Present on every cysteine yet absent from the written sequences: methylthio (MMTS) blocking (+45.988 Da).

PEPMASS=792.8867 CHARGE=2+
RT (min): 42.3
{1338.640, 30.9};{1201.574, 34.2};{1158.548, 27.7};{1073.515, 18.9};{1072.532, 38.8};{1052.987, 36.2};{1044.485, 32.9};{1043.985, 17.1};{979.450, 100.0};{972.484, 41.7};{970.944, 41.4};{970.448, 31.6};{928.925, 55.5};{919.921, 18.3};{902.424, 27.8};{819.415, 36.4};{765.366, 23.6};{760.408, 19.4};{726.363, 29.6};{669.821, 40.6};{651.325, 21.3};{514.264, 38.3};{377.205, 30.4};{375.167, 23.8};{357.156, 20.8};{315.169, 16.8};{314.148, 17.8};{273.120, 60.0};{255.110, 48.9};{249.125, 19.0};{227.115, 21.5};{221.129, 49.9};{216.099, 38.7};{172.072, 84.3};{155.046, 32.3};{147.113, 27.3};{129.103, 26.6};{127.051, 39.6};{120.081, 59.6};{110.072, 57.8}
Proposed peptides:
* QNAINSENTFFATK (90%)
Elemental formula: C69H105N19O24
Theoretical neutral mass: 1583.7580 Da
Intensity explained: 13%
Backbone bonds with an ion: 4 of 13
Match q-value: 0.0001
Protein: Iron-sulfur cluster biogenesis chaperone, mitochondrial (SSQ1, Q05931)
Protein positions: 95-108
Species: Saccharomyces cerevisiae
Observed mass: 1583.759 Da
Peak annotations:
{1338.640, 30.9} ?;{1201.574, 34.2} ?;{1158.548, 27.7} y10;{1073.515, 18.9} ?;{1072.532, 38.8} ?;{1052.987, 36.2} ?;{1044.485, 32.9} y9;{1043.985, 17.1} ?;{979.450, 100.0} ?;{972.484, 41.7} ?;{970.944, 41.4} ?;{970.448, 31.6} ?;{928.925, 55.5} ?;{919.921, 18.3} ?;{902.424, 27.8} ?;{819.415, 36.4} ?;{765.366, 23.6} ?;{760.408, 19.4} ?;{726.363, 29.6} ?;{669.821, 40.6} ?;{651.325, 21.3} ?;{514.264, 38.3} ?;{377.205, 30.4} ?;{375.167, 23.8} ?;{357.156, 20.8} ?;{315.169, 16.8} ?;{314.148, 17.8} b3;{273.120, 60.0} ?;{255.110, 48.9} ?;{249.125, 19.0} ?;{227.115, 21.5} ?;{221.129, 49.9} ?;{216.099, 38.7} ?;{172.072, 84.3} ?;{155.046, 32.3} ?;{147.113, 27.3} y1;{129.103, 26.6} y1-H2O;{127.051, 39.6} ?;{120.081, 59.6} immonium F;{110.072, 57.8} ?

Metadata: Biological source: Saccharomyces cerevisiae. Sample conditions: material: mitochondria; method: Orbitrap Exploris 480, DDA positive mode. The proteins were cleaved with trypsin.